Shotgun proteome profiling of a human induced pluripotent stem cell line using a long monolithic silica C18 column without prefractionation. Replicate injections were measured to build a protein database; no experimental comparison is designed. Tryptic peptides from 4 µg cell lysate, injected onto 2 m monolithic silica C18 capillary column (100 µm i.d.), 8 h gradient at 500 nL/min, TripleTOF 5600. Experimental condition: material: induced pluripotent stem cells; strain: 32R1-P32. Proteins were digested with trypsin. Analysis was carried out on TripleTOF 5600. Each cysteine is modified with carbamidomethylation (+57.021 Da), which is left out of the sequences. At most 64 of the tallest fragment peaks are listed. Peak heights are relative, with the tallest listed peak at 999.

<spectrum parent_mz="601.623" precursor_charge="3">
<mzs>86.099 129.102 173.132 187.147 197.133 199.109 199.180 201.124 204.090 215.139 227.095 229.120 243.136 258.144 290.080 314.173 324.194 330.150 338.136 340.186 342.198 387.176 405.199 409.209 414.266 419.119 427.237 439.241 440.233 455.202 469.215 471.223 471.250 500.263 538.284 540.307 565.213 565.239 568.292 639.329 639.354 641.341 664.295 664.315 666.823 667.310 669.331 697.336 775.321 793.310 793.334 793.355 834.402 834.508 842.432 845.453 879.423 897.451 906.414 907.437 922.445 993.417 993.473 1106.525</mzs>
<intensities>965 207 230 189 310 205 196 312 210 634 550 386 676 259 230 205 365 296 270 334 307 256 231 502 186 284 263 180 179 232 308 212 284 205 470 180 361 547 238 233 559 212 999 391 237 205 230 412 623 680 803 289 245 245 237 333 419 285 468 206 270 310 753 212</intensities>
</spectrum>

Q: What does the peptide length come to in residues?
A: A total of 15 residues.

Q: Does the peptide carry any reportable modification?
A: No.

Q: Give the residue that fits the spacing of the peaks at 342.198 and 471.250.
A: It works out to 129.052, which fits glutamate (E) (residue mass 129.043).

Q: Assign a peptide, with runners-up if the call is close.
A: {"EIVEPELSIEVCEEK": "99%"}

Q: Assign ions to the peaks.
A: 405.20 (y3), 565.24 (y4), 664.30 (y5), 793.33 (y6), 906.41 (y7), 993.47 (y8), 1106.53 (y9), 666.82 (y11^2), 243.14 (b2), 342.20 (b3), 471.25 (b4), 568.29 (b5), 697.34 (b6), 897.45 (b8), 129.10 (y1-18), 258.14 (y2-18), 775.32 (y6-18), 324.19 (b3-18), 215.14 (a2), 201.12 (internal LS), 290.08 (internal CE), 340.19 (internal PEL), 419.12 (internal CEE), 86.10 (Imm-L/I)

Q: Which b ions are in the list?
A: b2, b3, b4, b5, b6 and b8.

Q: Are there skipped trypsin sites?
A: Count: 0.

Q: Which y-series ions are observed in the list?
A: y3, y4, y5, y6, y7, y8, y9 and y11.